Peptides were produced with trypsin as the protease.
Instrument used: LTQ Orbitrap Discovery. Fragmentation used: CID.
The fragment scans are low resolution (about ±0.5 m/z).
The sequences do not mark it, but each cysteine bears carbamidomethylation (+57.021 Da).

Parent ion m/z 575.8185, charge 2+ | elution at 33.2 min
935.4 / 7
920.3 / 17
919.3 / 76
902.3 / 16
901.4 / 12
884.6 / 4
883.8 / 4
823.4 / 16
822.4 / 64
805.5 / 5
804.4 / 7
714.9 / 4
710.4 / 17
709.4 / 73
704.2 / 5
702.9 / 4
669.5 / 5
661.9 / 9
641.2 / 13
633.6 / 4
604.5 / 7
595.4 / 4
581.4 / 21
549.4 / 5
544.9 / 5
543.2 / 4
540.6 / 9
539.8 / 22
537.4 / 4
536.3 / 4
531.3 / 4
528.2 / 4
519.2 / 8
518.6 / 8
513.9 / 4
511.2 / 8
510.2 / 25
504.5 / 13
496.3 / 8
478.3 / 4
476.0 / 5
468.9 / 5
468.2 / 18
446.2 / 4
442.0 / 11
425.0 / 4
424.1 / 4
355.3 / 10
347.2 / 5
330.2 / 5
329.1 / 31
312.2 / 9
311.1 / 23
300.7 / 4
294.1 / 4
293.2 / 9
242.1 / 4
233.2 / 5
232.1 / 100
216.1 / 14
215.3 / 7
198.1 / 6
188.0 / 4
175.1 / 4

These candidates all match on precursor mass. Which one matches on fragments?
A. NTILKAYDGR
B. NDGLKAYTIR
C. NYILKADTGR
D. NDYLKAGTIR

A; NTILKAYDGR. For the b and y ions, the match counts are 17 for A, 4 for B, 7 for C and 3 for D.

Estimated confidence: 99%
Labelled peaks: 175.1 = y1; 188.0 = a2; 198.1 = b2-H2O; 216.1 = b2; 232.1 = y2; 311.1 = b3-H2O; 329.1 = b3; 347.2 = y3; 355.3 = y6++; 424.1 = b4-H2O; 468.2 = y8++; 510.2 = y4; 511.2 = y4 13C; 581.4 = y5; 641.2 = b6; 709.4 = y6; 710.4 = y6 13C; 822.4 = y7; 823.4 = y7 13C; 901.4 = b8-H2O; 902.3 = b8-NH3; 919.3 = b8; 920.3 = b8 13C; 935.4 = y8